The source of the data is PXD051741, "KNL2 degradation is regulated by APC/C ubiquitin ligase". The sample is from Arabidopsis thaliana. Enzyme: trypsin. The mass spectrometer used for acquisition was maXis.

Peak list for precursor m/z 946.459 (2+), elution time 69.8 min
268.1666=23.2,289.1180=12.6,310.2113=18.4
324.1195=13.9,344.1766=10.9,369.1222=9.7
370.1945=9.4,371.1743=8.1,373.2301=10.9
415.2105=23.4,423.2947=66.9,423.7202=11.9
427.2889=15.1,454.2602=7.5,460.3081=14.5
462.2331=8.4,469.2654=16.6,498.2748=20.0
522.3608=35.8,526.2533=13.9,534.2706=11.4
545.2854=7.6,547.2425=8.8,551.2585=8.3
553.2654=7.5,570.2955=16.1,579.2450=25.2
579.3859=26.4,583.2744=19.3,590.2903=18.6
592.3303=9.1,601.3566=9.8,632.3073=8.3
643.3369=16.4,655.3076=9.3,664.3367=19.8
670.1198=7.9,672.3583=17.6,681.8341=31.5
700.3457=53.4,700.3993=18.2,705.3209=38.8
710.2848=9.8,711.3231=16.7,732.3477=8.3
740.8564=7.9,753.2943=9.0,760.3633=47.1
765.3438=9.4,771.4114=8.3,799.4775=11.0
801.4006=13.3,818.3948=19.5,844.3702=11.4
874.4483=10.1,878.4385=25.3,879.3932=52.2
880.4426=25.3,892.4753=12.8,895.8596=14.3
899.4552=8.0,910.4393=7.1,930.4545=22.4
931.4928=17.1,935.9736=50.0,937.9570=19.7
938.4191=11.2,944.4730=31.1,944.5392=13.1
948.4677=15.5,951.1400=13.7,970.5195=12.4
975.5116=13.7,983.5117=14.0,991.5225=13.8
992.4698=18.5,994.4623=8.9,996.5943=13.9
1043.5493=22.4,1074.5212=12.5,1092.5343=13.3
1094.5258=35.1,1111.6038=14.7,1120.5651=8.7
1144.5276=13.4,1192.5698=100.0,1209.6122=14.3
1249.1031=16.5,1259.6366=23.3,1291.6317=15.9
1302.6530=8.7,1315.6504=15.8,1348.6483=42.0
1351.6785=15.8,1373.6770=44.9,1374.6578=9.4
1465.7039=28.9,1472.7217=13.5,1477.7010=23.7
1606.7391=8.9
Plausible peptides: {"ATLEEGVTC(cam)LLDQWEK": "99%"}
PTMs: carbamidomethylation on C9
Matched intensity: 26%
Bonds covered: 11 of 15
Observed mass: 1890.903 Da
Order not fixed by the main ion series: A1-L3, W14-K16
Peak labels:
| m/z | ion |
|---|---|
| 462.2331 | y3 |
| 590.2903 | y4 |
| 705.3209 | y5 |
| 818.3948 | y6 |
| 931.4928 | y7 |
| 1192.5698 | y9 |
| 1291.6317 | y10 |
| 1348.6483 | y11 |
| 1477.7010 | y12 |
| 1606.7391 | y13 |
| 415.2105 | b4 |
| 700.3457 | b7 |
| 801.4006 | b8 |
| 1074.5212 | b10 |
| 268.1666 | b3-18 |
| 526.2533 | b5-18 |
| 583.2744 | b6-18 |
| 672.3583 | a7 |
| 937.9570 | parent-17(2+) |